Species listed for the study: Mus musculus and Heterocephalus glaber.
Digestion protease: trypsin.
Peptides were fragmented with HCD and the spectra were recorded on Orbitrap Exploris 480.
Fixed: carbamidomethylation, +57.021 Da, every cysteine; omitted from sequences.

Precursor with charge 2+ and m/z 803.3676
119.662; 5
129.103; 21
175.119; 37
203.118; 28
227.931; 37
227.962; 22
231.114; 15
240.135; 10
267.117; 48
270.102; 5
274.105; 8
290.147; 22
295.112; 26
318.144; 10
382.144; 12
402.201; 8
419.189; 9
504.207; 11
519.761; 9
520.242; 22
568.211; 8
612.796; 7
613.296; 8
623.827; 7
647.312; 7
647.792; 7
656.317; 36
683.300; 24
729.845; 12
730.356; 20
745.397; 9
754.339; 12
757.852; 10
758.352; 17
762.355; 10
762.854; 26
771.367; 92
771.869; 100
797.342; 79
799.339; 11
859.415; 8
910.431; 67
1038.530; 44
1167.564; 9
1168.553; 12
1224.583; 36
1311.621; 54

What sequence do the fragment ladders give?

The neutral mass is 1604.721 Da for the 2+ precursor at m/z 803.3676.

Reading the y ions from the C-terminus, with water plus a proton (19.018) as the start:
y1 175.119: +156.101 = R
y2 290.147: +115.028 = D
y3 419.189: +129.042 = E
y4 520.242: +101.053 = T
y5 683.300: +163.058 = Y
y6 797.342: +114.042 = N
y7 910.431: +113.089 = L/I
y8 1038.530: +128.099 = K
y9 1167.564: +129.034 = E
y10 1224.583: +57.019 = G
y11 1311.621: +87.038 = S
The gap from the last y ion to the whole peptide (MH+) is 294.11, which corresponds to perhaps F + M(+15.99), or M + Y (order unknown)

b ladder (N-terminus first), start = proton (1.007):
b2 295.112: +294.105 = perhaps F + M(+15.99), or M + Y (order unknown)
b3 382.144: +87.032 = S
b(n) 568.211: +186.067 = perhaps W, or A + D, or E + G (order unknown)

That gives <gap 294.105>SGEKLNYTEDR; these steps do not settle the rest. Each L may be isoleucine.

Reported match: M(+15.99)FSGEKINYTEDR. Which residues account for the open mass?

The gap of 294.105 is M(+15.99)F, calculated 294.104.
Calculated mass 1604.714 Da; observed 1604.721 Da.

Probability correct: 99%
Annotated peaks:
| m/z | ion |
|---|---|
| 175.119 | y1 |
| 290.147 | y2 |
| 419.189 | y3 |
| 520.242 | y4 |
| 683.300 | y5 |
| 797.342 | y6 |
| 910.431 | y7 |
| 1038.530 | y8 |
| 519.761 | y8^2 |
| 1167.564 | y9 |
| 1224.583 | y10 |
| 612.796 | y10^2 |
| 1311.621 | y11 |
| 656.317 | y11^2 |
| 729.845 | y12^2 |
| 295.112 | b2 |
| 382.144 | b3 |
| 568.211 | b5 |
| 647.312 | y11-H2O^2 |
| 647.792 | y11-NH3^2 |
| 231.114 | b2-CH4SO |
| 318.144 | b3-CH4SO |
| 504.207 | b5-CH4SO |
| 267.117 | a2 |
| 771.367 | prec-CH4SO^2 |
| 274.105 | int SGE |
| 402.201 | int SGEK |
| 613.296 | y10^2 isotope |
| 771.869 | prec-CH4SO^2 isotope |